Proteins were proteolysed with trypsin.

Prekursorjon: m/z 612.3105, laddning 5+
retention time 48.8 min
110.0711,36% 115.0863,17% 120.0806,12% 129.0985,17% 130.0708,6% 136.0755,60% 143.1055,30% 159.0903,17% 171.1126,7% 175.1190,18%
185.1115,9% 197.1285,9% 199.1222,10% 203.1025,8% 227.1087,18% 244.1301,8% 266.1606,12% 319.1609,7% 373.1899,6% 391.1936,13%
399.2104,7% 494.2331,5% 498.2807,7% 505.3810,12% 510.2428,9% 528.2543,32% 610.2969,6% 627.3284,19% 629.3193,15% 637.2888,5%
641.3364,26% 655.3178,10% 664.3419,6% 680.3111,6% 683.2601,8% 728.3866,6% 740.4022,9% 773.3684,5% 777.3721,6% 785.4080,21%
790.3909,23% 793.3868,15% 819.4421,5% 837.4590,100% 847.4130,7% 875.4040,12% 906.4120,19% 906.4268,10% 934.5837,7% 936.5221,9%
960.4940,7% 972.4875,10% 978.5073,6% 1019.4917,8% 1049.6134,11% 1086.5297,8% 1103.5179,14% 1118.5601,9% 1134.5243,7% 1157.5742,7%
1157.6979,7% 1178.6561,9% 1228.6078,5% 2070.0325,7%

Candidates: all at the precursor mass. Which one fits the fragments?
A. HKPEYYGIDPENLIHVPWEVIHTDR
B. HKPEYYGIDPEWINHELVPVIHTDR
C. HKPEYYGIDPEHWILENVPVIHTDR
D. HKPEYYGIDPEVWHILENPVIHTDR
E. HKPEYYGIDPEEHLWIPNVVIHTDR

It's B: HKPEYYGIDPEWINHELVPVIHTDR. Matches among the b and y ions: 12 for A, 16 for B, 14 for C, 13 for D and 12 for E.

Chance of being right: 99%
What each peak is: immonium H (110.0711); immonium Y (136.0755); immonium W (159.0903); internal GI (171.1126); y1+ (175.1190); internal VP (197.1285); b2+ (266.1606); b5-H2O++ (319.1609); y3-H2O+ (373.1899); y3+ (391.1936); internal INHE (494.2331); y4-H2O+ (510.2428); y4+ (528.2543); a5+ (627.3284); y5+ (641.3364); b5+ (655.3178); y18+++ (728.3866); y6+ (740.4022); b19+++ (773.3684); internal PEWINH (777.3721); y7-H2O+ (819.4421); y7+ (837.4590); a7+ (847.4130); b7+ (875.4040); y8+ (936.5221); y9+ (1049.6134); b9+ (1103.5179); y10+ (1178.6561); y17+ (2070.0325)
Another precursor seems to contribute: AANDSFAANWGVMVSHR, 3+, precursor 611.62. Ions: y3+ (399.2104); y4+ (498.2807); y5+ (629.3193); y7+ (785.4080)